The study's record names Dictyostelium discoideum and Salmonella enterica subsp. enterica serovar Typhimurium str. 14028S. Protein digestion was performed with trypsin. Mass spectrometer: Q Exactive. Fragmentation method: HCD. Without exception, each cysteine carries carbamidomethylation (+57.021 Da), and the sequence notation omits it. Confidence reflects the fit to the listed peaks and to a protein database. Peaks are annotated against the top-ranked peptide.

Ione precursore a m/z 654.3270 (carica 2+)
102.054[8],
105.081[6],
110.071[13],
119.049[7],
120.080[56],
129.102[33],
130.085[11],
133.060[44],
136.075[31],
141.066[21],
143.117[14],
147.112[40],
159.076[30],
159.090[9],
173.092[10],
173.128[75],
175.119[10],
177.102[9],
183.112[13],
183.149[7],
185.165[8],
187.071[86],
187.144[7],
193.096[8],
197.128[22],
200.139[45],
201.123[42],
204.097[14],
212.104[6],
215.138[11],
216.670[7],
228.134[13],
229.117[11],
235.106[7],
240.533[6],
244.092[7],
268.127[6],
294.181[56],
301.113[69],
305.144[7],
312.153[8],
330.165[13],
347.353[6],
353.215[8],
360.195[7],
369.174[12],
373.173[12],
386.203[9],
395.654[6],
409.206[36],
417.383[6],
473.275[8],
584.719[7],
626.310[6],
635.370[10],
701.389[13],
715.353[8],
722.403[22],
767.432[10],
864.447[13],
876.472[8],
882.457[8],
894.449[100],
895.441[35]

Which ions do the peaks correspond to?
mz,ion
894.449,y8
187.071,b2
173.128,SL-CO internal
301.113,b3
294.181,y2
120.080,imm F
200.139,NI-CO internal
201.123,SL internal
147.112,y1
409.206,y3
129.102,y1-H2O
159.076,a2
722.403,y6
183.112,SL-H2O internal
228.134,NI internal
373.173,IGDS internal
130.085,y1-NH3
229.117,ID internal
635.370,y5
102.054,imm E
244.092,EN internal

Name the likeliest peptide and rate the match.
GENIGDSLIDFK
Estimated confidence: 0.99